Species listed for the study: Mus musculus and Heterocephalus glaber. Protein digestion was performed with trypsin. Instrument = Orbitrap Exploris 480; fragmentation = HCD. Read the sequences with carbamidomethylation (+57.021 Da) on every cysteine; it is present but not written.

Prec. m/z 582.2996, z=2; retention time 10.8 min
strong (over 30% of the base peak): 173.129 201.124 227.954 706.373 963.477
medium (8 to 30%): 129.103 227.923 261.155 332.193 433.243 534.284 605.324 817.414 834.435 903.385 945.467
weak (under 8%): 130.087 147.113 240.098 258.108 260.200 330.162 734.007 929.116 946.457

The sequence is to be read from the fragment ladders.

For precursor m/z 582.2996 and charge 2+: neutral mass 1162.585 Da.

For the y series, read from the C-terminus and start from water plus a proton (19.018):
y1 147.113: +128.095 = K
y2 261.155: +114.042 = N
y3 332.193: +71.038 = A
y4 433.243: +101.050 = T
y5 534.284: +101.041 = T
y6 605.324: +71.040 = A
y7 706.373: +101.049 = T
y8 834.435: +128.062 = Q
y9 963.477: +129.042 = E
Interval from the last y ion to the full peptide (MH+): 200.11 = a mass that would fit L/I + S, or T + V

In the b series, reading runs from the N-terminus and begins at a proton (1.007):
b2 201.124: +200.117 = a mass that would fit L/I + S, or T + V
b3 330.162: +129.038 = E

Together the steps give (200.117 Da)EQTATTANK, with each open stretch written as its mass.

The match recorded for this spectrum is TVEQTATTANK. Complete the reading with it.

200.117 = TV (calculated 200.116)
The peptide's calculated mass is 1162.583 Da.

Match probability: 0.99
Peak labels:
ion	m/z
y1-H2O+	129.103
y1-NH3+	130.087
y1+	147.113
a2+	173.129
b2+	201.124
int(EQ-H2O)	240.098
int(EQ)	258.108
y2+	261.155
b3+	330.162
y3+	332.193
y4+	433.243
y5+	534.284
y6+	605.324
y7+	706.373
y8-NH3+	817.414
y8+	834.435
y9-H2O+	945.467
y9-NH3+	946.457
y9+	963.477